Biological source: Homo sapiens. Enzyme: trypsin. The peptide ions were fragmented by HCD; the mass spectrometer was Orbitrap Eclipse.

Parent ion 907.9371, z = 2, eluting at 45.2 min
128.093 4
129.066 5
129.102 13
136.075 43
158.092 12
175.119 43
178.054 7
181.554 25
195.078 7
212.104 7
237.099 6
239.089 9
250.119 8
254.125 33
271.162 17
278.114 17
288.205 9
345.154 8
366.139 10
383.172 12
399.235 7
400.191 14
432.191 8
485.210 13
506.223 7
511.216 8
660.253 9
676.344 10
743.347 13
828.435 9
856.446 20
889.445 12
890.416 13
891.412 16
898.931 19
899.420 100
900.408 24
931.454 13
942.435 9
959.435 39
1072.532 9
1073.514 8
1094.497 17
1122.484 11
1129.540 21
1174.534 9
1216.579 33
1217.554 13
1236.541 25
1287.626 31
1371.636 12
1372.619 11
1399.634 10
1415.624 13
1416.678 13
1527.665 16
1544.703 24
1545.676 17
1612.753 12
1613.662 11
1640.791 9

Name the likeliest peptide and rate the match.
NREQASGLCYNYQIR
P(correct): 99%

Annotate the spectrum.
y1 175.119, y2 288.205, y6 856.446, y8 1072.532, y9 1129.540, y10 1216.579, y11 1287.626, y13 1544.703, b3 400.191, b7 743.347, b9 959.435, b10 1122.484, b11 1236.541, b13 1527.665, y1-NH3 158.092, y3-NH3 399.235, y5-NH3 676.344, b2-NH3 254.125, b3-NH3 383.172, a10 1094.497, prec-H2O²⁺ 898.931, prec-NH3²⁺ 899.420, int(YN-CO) 250.119, int(YN) 278.114, immonium Y 136.075

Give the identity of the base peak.
m/z 899.420 corresponds to prec-NH3²⁺, i.e. the whole peptide after loss of ammonia.

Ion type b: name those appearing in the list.
b3, b7, b9, b10, b11 and b13.

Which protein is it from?
Mucin-5AC (MUC5AC, P98088), residues 1458 to 1472.

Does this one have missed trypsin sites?
Cleavage was missed after R2, for a total of 1.